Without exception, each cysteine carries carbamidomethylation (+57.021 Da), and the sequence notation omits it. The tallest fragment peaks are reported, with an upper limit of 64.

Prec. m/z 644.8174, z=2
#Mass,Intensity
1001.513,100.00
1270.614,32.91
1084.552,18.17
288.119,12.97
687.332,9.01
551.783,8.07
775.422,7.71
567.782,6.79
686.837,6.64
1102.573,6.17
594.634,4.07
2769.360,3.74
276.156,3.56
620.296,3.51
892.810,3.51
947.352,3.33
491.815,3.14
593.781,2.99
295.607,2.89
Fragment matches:
y(2) +EK	276.156
y(7)	775.422
y(9) +PE	1001.513
y(10) +T	1102.573
y(10)^2	551.783
b(3) +GET	288.119
y(10)-H2O	1084.552
Sequence: GETPETAVVEEK
Estimated probability: 0.90
Chemical formula: C54H89N13O23
Theoretical neutral mass: 1287.6194 Da
Matched intensity: 65%
Protein: Plasma membrane-associated cation-binding protein 1 (PCAP1, Q96262)
Location: 175-186
Order taken from the database: G1-E2, P4-E5, T6-E10, E11-K12

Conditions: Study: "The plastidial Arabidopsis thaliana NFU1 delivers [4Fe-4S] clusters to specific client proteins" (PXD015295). Species: Arabidopsis thaliana. Experimental condition: material: seedlings; time: 14 days; extract: anti-GFP co-immunoprecipitate. Protein digestion was performed with trypsin. For these measurements the instrument was Q Exactive. Multiply charged fragments may be listed at their singly charged m/z, since the data were charge-deconvoluted.